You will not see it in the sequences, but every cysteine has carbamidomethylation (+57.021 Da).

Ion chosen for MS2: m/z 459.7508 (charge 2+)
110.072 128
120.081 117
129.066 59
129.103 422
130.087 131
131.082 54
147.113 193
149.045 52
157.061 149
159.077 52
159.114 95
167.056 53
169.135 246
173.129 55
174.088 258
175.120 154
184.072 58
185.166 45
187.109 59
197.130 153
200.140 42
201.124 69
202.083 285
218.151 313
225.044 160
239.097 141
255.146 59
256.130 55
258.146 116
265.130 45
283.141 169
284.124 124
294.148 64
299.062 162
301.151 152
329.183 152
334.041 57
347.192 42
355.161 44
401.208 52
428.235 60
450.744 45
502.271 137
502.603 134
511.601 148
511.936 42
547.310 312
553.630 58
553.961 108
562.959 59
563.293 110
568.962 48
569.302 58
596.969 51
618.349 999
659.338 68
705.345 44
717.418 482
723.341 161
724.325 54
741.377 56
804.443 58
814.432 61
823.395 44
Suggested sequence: NSVASIEAK
ID confidence: almost certain
Modified residues: none; Precursor mass error: +5.7 ppm; Backbone bonds with an ion: 7 of 8; Neutral mass: 917.487 Da; Order not shown by the fragments: S5-I6
Assignments:
y6: 618.349
y7: 717.418
y1-H2O: 129.103
y2: 218.151
y5: 547.310
b2: 202.083
a2: 174.088
y1: 147.113
b3-H2O: 283.141
y3-H2O: 329.183
b3: 301.151
y1-NH3: 130.087
b3-NH3: 284.124
int. SVA: 258.146
int. SV-CO: 159.114
y2-NH3: 201.124
int. SV: 187.109
y8: 804.443
b2-H2O: 184.072
int. AS-CO: 131.082
int. AS: 159.077
precursor-H2O 2+: 450.744
b4-NH3: 355.161
y2-H2O: 200.140
y3: 347.192

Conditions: Species sampled: Homo sapiens. Precursor fragmentation: HCD.